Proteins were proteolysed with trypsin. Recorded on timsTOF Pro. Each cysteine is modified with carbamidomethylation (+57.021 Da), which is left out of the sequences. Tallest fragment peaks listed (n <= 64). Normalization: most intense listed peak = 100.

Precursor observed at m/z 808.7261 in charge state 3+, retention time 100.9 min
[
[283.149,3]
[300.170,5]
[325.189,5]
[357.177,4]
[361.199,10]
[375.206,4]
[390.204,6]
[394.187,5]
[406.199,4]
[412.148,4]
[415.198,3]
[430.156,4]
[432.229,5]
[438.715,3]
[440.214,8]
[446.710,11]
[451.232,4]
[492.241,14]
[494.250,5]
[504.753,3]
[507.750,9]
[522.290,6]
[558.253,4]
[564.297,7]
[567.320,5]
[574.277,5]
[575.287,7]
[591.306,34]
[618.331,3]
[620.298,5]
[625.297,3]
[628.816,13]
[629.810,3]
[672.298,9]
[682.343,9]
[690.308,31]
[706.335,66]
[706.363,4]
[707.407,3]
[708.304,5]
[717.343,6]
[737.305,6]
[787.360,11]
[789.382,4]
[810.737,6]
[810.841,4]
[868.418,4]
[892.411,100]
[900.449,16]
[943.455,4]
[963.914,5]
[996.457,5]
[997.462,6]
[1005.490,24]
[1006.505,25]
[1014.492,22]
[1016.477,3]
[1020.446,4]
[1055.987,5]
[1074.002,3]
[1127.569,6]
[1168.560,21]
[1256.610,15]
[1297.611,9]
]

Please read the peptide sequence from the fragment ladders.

The precursor appears at m/z 808.7261 with charge 3+; its neutral mass is 2423.156 Da.

Series: y; read from: C-terminus; start: water plus a proton (19.018):
y2 361.199: +342.181 = a gap consistent with R + W
y3 492.241: +131.042 = M
y4 591.306: +99.065 = V
y5 706.335: +115.029 = D
y6 892.411: +186.076 = W
y7 1005.490: +113.079 = L/I
y8 1168.560: +163.070 = Y
y9 1297.611: +129.051 = E
From the final y ion to the whole peptide (MH+): 1126.55 = a gap of unknown composition

b series, read from the N-terminus, beginning at a proton (1.007):
b 390.204: +389.197 = a gap of unknown composition
b 575.287: +185.083 = a gap consistent with A + N, or G + Q
b 690.308: +115.021 = D
b 787.360: +97.052 = P
b 900.449: +113.089 = L/I
b 1014.492: +114.043 = N
b 1127.569: +113.077 = L/I
b 1256.610: +129.041 = E

Sequence with mass gaps: {389.197}{185.083}DPLNLEYLWDVM{342.181}. L is written for L/I.

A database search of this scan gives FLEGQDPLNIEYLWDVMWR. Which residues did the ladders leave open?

Gap 389.197 -> FLE (389.195)
Gap 185.083 -> GQ (185.080)
Gap 342.181 -> WR (342.180)
The whole peptide comes to 2423.162 Da, against 2423.156 measured.

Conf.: 99%
Ion assignments: internal LW at 300.17; internal PLN at 325.19; internal NIE at 357.18; y2 at 361.20; b3 at 390.20; internal IEY at 406.20; internal LWD at 415.20; internal EGQD at 430.16; internal DPLN at 440.21; y6^2+ at 446.71; y3 at 492.24; y7-H2O^2+ at 494.25; b5-NH3 at 558.25; y4-NH3 at 574.28; b5 at 575.29; y4 at 591.31; b6-H2O at 672.30; b6 at 690.31; y5 at 706.34; b7 at 787.36; y6 at 892.41; b8 at 900.45; b9-NH3 at 997.46; y7 at 1005.49; b9 at 1014.49; y17-NH3^2+ at 1074.00; b10 at 1127.57; y8 at 1168.56; b11 at 1256.61; y9 at 1297.61